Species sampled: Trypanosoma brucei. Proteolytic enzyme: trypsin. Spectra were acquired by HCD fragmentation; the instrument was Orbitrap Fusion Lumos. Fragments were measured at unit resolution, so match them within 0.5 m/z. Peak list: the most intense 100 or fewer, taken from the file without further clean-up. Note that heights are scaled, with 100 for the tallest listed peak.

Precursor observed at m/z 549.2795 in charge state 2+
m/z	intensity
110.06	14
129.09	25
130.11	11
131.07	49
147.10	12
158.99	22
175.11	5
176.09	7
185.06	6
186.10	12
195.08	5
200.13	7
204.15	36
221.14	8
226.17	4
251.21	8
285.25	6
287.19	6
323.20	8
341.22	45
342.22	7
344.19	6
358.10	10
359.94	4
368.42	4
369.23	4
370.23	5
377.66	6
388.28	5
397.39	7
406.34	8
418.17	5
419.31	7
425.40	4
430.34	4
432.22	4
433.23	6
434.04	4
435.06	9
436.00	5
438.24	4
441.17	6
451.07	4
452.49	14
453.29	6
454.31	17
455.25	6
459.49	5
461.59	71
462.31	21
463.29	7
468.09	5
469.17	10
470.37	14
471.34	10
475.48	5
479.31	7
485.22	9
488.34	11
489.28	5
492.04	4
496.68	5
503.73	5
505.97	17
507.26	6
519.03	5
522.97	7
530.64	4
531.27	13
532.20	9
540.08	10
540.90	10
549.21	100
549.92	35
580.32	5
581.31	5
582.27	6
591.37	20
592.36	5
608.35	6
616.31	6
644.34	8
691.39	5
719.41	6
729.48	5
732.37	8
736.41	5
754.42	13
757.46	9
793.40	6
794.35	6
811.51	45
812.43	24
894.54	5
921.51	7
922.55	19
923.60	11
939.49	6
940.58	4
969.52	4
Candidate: SAQGYHLHGK [near certain, 99%]
Monoisotopic mass: 1096.5414 Da
Share of listed intensity explained: 40%
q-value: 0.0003
From protein: Mitochondrial RNA binding protein 1 (Tb11.55.0009, Q386Y3)
Protein positions: 121-130
Taxon: Trypanosoma brucei
Order not shown by the fragments: none
Annotated peaks:
* 110.06 = Imm-H
* 129.09 = y(1)-H2O
* 131.07 = a(2)
* 147.10 = y(1)
* 158.99 = b(2)
* 186.10 = y(2)-H2O
* 204.15 = y(2)
* 287.19 = b(3)
* 323.20 = y(3)-H2O
* 341.22 = y(3)
* 344.19 = b(4)
* 406.34 = y(7)^2
* 454.31 = y(4)
* 455.25 = y(4) isotope
* 470.37 = y(8)^2
* 505.97 = y(9)^2
* 507.26 = b(5)
* 591.37 = y(5)
* 592.36 = y(5) isotope
* 616.31 = a(6)
* 644.34 = b(6)
* 736.41 = y(6)-H2O
* 754.42 = y(6)
* 757.46 = b(7)
* 811.51 = y(7)
* 812.43 = y(7) isotope
* 894.54 = b(8)
* 939.49 = y(8)
* 940.58 = y(8) isotope